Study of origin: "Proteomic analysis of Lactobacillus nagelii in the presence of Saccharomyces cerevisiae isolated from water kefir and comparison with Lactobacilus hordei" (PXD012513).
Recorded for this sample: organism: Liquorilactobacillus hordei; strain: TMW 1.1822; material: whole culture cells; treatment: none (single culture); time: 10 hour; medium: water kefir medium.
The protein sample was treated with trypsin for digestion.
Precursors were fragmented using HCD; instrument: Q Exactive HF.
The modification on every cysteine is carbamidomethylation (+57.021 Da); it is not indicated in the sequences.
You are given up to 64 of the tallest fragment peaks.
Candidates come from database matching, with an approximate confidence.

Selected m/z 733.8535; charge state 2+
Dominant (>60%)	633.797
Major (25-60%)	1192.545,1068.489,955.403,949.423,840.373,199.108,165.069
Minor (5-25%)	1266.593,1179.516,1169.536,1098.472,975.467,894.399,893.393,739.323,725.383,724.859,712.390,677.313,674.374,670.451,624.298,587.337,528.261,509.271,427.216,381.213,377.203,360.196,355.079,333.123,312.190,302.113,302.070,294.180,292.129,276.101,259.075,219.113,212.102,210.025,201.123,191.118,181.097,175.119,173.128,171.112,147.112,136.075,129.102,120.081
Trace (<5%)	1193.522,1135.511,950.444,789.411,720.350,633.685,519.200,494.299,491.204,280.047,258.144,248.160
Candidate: LSPTIDTN(+0.98)DFNTK
Confidence: 0.99
Modifications: deamidation on N8; Formula: C63H99N15O25; Error: -0.8 ppm; Matched intensity: 60%; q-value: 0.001; Taxon: Liquorilactobacillus hordei
Annotation: 147.112 = y_1 +K, 248.160 = y_2 +T, 509.271 = y_4 +FN, 624.298 = y_5 +D, 739.323 = y_6 +N(+0.98), 840.373 = y_7 +T, 955.403 = y_8 +D, 1068.489 = y_9 +I, 1169.536 = y_10 +T, 1266.593 = y_11 +P, 633.797 = y_11++, 677.313 = y_12++ +S, 201.123 = b_2 +LS, 129.102 = y_1-H2O, 381.213 = b_4-H2O, 494.299 = b_5-H2O, 173.128 = a_2, 724.859 = parent-H2O++, 171.112 = internal PT-CO, 181.097 = internal PT-H2O, 199.108 = internal PT, 294.180 = internal PTI-H2O, 312.190 = internal PTI, 427.216 = internal PTID, 120.081 = imm F